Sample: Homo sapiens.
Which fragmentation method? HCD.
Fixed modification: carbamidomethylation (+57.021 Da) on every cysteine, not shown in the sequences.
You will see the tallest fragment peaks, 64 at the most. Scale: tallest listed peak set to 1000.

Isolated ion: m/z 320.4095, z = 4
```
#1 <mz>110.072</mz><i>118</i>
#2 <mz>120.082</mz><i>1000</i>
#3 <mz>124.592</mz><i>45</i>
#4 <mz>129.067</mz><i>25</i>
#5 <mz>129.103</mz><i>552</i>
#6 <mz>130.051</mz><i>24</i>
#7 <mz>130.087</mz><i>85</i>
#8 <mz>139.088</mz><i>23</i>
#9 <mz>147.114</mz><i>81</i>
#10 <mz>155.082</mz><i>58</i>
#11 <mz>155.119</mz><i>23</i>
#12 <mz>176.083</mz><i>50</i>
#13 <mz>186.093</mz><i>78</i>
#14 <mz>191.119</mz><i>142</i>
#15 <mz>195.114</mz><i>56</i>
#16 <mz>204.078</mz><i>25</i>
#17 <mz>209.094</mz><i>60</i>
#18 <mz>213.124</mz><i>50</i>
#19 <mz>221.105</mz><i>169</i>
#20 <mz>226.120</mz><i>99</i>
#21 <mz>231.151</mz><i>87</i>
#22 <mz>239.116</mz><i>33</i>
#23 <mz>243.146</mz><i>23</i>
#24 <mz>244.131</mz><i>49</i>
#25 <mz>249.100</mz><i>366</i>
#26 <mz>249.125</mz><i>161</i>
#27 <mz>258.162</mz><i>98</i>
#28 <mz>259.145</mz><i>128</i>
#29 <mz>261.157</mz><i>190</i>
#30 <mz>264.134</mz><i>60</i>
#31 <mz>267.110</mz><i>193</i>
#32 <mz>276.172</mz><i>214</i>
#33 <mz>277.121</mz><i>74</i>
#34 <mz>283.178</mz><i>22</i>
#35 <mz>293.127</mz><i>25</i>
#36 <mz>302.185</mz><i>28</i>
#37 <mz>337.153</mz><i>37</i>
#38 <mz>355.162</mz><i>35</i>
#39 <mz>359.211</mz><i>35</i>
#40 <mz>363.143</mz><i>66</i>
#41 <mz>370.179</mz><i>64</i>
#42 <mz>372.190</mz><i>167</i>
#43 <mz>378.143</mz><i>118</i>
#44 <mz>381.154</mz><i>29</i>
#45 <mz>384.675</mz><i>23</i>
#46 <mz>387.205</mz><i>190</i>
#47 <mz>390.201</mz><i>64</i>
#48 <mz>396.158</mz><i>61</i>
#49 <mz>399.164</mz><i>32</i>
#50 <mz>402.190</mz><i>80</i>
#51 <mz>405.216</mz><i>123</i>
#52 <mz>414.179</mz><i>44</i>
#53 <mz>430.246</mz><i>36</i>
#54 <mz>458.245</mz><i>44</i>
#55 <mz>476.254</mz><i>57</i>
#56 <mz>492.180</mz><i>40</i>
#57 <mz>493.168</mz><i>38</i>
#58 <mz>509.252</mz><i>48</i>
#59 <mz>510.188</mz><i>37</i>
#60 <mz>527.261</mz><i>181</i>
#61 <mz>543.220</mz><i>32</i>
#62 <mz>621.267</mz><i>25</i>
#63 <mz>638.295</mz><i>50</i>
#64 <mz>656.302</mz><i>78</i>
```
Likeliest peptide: KFEAFEHENK
Confidence: secure, 99%
Mods: none
Chemical formula: C58H83N15O18
Calculated monoisotopic mass: 1277.6041 Da
Precursor error: +3.8 ppm
Intensity explained: 74%
Protein: Vacuolar protein sorting-associated protein 29 (VPS29, Q9UBQ0)
Organism: Homo sapiens
Observed mass: 1277.609 Da
Order not shown by the fragments: K1-F2
Peak labels: 120.082 is immonium F, 129.103 is y1-H2O, 249.100 is internal-EH-H2O, 276.172 is b2, 267.110 is internal-EH, 261.157 is y2, 387.205 is b3-H2O, 527.261 is y4, 372.190 is y3-H2O, 249.125 is internal-FE-CO, 259.145 is b2-NH3, 405.216 is b3, 110.072 is immonium H, 258.162 is b2-H2O, 130.087 is y1-NH3, 147.114 is y1, 402.190 is y6²⁺, 656.302 is y5, 277.121 is internal-FE, 363.143 is internal-HEN-H2O, 390.201 is y3, 264.134 is y4²⁺, 476.254 is b4, 638.295 is y5-H2O, 244.131 is y2-NH3, 509.252 is y4-H2O, 414.179 is internal-FEH, 458.245 is b4-H2O, 239.116 is internal-EH-CO, 543.220 is internal-FEHE, 381.154 is internal-HEN, 243.146 is y2-H2O